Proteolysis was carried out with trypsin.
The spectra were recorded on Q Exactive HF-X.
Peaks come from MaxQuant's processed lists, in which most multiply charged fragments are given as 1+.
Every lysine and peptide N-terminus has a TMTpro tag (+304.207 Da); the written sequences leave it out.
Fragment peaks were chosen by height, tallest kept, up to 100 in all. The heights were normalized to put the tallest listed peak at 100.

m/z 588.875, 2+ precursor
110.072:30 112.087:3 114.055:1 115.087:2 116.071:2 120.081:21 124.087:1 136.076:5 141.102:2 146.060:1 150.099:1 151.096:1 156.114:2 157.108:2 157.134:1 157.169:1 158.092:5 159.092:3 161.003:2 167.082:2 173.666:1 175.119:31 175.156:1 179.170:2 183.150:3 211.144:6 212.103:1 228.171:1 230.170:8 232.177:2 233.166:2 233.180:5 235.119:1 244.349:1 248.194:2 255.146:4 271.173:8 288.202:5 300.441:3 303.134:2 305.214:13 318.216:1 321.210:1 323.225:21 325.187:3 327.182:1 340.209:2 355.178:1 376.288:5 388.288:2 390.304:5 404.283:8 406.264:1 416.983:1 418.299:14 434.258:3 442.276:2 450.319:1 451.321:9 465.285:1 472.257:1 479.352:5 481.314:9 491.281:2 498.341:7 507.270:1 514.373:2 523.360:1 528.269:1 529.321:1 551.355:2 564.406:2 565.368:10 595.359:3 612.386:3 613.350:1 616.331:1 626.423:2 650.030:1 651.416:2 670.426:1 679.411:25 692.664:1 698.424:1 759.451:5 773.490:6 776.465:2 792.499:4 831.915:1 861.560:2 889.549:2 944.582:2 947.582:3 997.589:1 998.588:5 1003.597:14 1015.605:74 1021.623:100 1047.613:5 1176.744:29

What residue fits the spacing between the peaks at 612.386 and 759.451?
The separation is 147.065, consistent with phenylalanine (F) at residue mass 147.068.

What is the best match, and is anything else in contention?
#1 LFNPLIR 0.98

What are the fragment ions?
112.087 imm(R-NH3) | 120.081 imm(F) | 157.108 y1-H2O | 158.092 y1-NH3 | 175.119 y1 | 271.173 y2-NH3 | 288.202 y2 | 305.214 cleaved tag | 325.187 NPL internal | 390.304 a1 | 418.299 b1 | 472.257 FNPL internal | 481.314 y4-NH3 | 498.341 y4 | 565.368 b2 | 595.359 y5-NH3 | 612.386 y5 | 651.416 a3 | 679.411 b3 | 759.451 y6 | 776.465 b4 | 889.549 b5 | 1176.744 precursor

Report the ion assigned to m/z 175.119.
Peak at m/z 175.119, assigned y1: the last residue (R), charge 1+.

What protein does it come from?
PAX3- and PAX7-binding protein 1 (PAXBP1, Q9Y5B6), residues 625 to 631.